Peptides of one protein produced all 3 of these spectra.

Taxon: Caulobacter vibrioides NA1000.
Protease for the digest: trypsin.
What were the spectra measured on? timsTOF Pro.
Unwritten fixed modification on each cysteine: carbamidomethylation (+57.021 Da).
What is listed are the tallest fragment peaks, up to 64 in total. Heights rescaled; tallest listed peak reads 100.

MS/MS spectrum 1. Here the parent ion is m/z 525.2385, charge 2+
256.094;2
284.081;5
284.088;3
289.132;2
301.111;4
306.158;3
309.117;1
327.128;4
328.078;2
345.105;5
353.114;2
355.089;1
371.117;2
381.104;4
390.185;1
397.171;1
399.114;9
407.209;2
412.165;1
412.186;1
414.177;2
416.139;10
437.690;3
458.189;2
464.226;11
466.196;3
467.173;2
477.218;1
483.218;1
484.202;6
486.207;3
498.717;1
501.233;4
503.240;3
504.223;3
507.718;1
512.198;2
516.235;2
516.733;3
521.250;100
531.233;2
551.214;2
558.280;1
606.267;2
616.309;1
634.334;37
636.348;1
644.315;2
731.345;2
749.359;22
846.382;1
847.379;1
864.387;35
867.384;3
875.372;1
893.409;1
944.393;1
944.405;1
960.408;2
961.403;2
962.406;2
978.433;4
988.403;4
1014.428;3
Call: ANDDLGGTMR
Confidence: secure
Other possibilities: nothing close
Peak identities:
ion	m/z
y5	521.250
y6	634.334
y8	864.387
y7	749.359
y4	464.226
b4	416.139
b4-NH3	399.114
int NDD	345.105
y9	978.433
b3	301.111
b3-NH3	284.088
y5-NH3	504.223
y5-H2O	503.240
y2	306.158
precursor-NH3++	516.733
y9-NH3 iso1	962.406
y9-NH3	961.403
precursor-H2O++	516.235
y7-H2O	731.345
int NDDL	458.189
y3	407.209
y9-H2O	960.408
b5-NH3	512.198
y2-NH3	289.132
b9	875.372
y3-NH3	390.185
y8-H2O	846.382

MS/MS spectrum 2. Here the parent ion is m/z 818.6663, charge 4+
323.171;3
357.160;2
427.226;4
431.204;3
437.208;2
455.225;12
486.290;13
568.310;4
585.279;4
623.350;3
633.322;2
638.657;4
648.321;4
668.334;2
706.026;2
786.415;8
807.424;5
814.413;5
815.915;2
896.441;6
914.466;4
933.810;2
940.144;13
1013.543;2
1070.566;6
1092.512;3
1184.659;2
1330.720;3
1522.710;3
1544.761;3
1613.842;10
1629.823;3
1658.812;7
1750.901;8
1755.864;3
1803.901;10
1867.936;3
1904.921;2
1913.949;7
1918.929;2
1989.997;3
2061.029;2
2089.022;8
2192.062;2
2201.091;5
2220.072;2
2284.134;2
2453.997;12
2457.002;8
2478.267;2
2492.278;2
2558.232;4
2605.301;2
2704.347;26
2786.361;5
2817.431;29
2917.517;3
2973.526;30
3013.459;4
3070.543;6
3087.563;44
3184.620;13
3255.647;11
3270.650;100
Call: SPNGVLPEIVERDDHPWFIGVQYHPELK
Confidence: secure
Other possibilities: nothing close
Peak identities:
ion	m/z
y26	3087.563
y25	2973.526
y23	2817.431
y22	2704.347
y27	3184.620
y4	486.290
b5	455.225
y13	1613.842
y6	786.415
b18	2089.022
y14	1750.901
b15	1658.812
y9	1070.566
y26-NH3	3070.543
precursor-NH3++++	814.413
y13++	807.424
b24	2786.361
y7	914.466
a5	427.226
b6	568.310
y5	623.350
b16	1755.864
int PWF	431.204
y11	1330.720
a18	2061.029
b5-H2O	437.208
y8	1013.543
y20	2478.267

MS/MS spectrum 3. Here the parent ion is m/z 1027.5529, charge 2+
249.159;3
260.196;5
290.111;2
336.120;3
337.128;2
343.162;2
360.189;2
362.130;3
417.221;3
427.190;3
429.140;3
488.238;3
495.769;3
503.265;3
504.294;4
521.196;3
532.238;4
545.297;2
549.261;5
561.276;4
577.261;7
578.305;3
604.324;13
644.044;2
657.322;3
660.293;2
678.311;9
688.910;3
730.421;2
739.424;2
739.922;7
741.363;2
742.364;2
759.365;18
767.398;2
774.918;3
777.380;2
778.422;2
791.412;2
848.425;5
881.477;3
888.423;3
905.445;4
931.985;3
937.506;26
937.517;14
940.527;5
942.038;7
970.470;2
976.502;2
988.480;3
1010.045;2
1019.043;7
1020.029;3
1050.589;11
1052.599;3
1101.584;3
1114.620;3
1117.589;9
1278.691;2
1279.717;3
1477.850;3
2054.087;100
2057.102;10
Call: GDYLGATVQVIPHVTNEIK
Confidence: secure
Other possibilities: nothing close
Peak identities:
ion	m/z
precursor	2054.087
y8	937.506
b8-H2O	759.365
y5	604.324
y9	1050.589
b7	678.311
b11	1117.589
precursor-NH3++	1019.043
b6	577.261
y2	260.196
b9	905.445
y12++	688.910
b9-NH3	888.423
y13	1477.850
b3	336.120
b7-H2O	660.293
b15-H2O++	767.398
b8	777.380
y13-H2O++	730.421
y13++	739.424

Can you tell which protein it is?
CTP synthase (pyrG, B8GW64).

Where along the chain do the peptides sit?
GDYLGATVQVIPHVTNEIK (105-123), ANDDLGGTMR (438-447), SPNGVLPEIVERDDHPWFIGVQYHPELK (499-526).

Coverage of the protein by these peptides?
57 of the 550 residues, or 10%.